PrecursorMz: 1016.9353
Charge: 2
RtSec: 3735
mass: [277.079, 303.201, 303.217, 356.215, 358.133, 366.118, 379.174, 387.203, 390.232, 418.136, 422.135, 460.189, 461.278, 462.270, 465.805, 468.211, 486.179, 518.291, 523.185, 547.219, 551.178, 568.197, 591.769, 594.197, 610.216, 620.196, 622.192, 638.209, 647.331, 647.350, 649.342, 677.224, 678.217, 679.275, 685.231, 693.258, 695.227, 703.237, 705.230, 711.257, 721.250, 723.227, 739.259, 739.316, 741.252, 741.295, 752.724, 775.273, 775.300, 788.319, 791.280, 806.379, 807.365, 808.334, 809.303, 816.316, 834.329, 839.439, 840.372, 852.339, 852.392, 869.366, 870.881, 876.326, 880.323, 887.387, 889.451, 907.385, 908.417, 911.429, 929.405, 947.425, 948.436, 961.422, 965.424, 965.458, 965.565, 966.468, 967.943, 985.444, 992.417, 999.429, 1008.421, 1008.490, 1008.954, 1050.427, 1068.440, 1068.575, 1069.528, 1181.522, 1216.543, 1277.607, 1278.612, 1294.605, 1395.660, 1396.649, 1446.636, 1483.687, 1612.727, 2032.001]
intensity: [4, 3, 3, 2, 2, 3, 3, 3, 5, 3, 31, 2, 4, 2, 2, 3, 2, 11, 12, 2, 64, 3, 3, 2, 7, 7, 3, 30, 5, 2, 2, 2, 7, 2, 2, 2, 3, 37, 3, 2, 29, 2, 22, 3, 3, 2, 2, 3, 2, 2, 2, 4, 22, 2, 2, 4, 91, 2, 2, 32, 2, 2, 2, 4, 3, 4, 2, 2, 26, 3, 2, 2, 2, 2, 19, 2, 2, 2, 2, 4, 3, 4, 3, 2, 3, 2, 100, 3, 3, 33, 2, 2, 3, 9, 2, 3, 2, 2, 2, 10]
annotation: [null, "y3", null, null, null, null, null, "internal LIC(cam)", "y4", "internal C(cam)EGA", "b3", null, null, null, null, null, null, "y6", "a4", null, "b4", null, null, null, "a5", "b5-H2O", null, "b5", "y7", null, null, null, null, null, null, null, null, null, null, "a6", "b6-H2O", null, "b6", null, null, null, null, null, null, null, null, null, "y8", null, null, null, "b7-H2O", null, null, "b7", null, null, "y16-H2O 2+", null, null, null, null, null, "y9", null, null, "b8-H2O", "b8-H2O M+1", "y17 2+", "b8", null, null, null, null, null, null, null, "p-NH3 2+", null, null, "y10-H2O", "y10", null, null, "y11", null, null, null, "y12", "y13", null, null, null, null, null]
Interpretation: (pyro)-QYM(ox)ESTLIC(cam)TC(cam)EGASGVK
Confidence: very high
Elemental formula: C83H133N21O32S3
Monoisotopic mass: 2031.8588 Da
Mass error: -1.3 ppm
Share of listed intensity explained: 72%
Cleavages seen: 13 of 17

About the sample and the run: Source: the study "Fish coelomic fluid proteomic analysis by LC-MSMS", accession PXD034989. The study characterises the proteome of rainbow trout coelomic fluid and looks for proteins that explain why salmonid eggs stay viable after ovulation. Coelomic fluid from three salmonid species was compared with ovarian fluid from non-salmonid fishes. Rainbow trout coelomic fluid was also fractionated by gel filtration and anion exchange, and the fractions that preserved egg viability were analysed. Enzyme: trypsin. For these measurements the instrument was timsTOF Pro.